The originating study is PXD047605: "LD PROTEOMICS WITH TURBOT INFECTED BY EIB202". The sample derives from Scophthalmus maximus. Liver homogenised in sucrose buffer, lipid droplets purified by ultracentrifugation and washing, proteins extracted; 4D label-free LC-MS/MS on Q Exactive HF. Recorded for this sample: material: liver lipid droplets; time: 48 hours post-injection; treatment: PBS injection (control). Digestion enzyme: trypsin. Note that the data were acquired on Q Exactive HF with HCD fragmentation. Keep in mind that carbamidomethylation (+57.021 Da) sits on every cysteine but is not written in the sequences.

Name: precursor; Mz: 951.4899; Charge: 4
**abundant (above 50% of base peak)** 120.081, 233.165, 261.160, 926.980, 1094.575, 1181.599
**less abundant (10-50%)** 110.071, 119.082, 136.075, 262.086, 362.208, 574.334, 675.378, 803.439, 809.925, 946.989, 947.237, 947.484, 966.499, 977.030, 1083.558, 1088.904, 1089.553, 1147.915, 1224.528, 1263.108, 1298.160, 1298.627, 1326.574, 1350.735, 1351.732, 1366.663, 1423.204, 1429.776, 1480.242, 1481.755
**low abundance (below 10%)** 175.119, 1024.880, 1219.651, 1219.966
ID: FLTCPLLILHAEDDNVVPHHMGLTLYQTSLQAR (probable)
Formula: C170H268N46O49S2
Monoisotopic mass: 3801.9335 Da
Mass error: -0.8 ppm
Measured neutral mass: 3801.930 Da
Stretches of unproven order: F1-L2, P5-I8, H10-V17, P18-H19, H20-M21, G22-L25, S29-A32
Annotation: 110.07 = imm. H; 120.08 = imm. F; 136.08 = imm. Y; 175.12 = y1; 233.17 = a2; 261.16 = b2; 262.09 = int(TC); 362.21 = b3; 574.33 = y5; 675.38 = y6; 803.44 = y7; 809.93 = y14^2; 926.98 = y16^2; 946.99 = prec-H2O^4; 947.24 = prec-NH3^4; 947.48 = prec-NH3^4 13C; 966.50 = y8; 1094.58 = y29^3; 1147.92 = y30^3; 1181.60 = y31^3; 1350.74 = y12; 1351.73 = y12 13C; 1366.66 = y24^2; 1423.20 = y25^2